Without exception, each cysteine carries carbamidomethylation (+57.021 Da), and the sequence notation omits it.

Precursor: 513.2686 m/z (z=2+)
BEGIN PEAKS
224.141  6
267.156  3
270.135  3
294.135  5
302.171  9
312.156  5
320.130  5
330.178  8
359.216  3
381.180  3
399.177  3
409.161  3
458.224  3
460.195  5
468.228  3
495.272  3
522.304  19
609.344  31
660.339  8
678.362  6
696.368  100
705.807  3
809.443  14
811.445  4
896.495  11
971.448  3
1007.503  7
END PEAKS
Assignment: [+42.0106]-SSLSSYALR
Conf.: 99%
Elemental formula: C44H72N12O16; Calculated mass: 1024.5189 Da; Error: +3.6 ppm; Matched intensity: 69%; Cleavages seen: 5 of 8; Neutral mass: 1024.523 Da; Order not fixed by the main ion series: Y6-R9
Assignments: [(522.304, "y(4)"), (609.344, "y(5)"), (696.368, "y(6)"), (809.443, "y(7)"), (896.495, "y(8)"), (678.362, "y(6)-H2O"), (312.156, "b(3)-H2O"), (302.171, "a(3)")]

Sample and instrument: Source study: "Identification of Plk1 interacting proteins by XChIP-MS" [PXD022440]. Material from Xenopus laevis was analysed. Recorded for this sample: material: chromatin immunoprecipitate from sperm nuclei replicated in egg extract; extract: formaldehyde cross-linked chromatin immunoprecipitation, in-gel tryptic digest. Protein cleavage by trypsin. Instrument | TripleTOF 4600.